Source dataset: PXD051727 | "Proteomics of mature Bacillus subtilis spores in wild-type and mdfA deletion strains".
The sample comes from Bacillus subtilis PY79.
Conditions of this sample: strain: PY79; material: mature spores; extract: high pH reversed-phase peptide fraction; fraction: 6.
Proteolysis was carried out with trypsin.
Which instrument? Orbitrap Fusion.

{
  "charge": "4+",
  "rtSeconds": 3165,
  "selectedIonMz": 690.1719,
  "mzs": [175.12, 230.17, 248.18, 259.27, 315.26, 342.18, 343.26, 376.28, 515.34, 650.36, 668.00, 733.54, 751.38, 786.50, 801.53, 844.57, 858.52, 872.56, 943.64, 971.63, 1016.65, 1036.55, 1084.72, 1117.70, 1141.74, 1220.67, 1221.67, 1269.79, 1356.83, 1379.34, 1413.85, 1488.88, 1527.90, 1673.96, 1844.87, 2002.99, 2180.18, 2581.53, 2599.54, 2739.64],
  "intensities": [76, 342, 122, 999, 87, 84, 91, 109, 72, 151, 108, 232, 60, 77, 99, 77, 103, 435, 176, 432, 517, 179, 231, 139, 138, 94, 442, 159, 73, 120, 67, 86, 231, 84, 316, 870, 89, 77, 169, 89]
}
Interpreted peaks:
* 230.17 = whole tag
* 376.28 = y1+
* 733.54 = y2+
* 801.53 = b3+
* 844.57 = a4+
* 872.56 = b4+
* 943.64 = a5+
* 971.63 = b5+
* 1016.65 = y5+
* 1084.72 = b6+
* 1117.70 = y6+
* 1141.74 = b7+
* 1269.79 = b8+
* 1356.83 = b9+
* 1379.34 = parent++
* 1413.85 = b10+
* 1488.88 = y10+
* 1527.90 = b11+
* 1673.96 = y12+
Match: (+229.16)-DK(+229.16)VAVIGQSGNLTPADK(+229.16)K(+229.16), probability 0.99
Molecular formula: C111[13C]16H217N27[15N]4O35
Calculated monoisotopic mass: 2756.6572 Da
Precursor error: +0.5 ppm
Share of listed intensity explained: 46%
Bonds covered: 13 of 17
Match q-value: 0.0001
Organism: Bacillus subtilis
Neutral mass: 2756.658 Da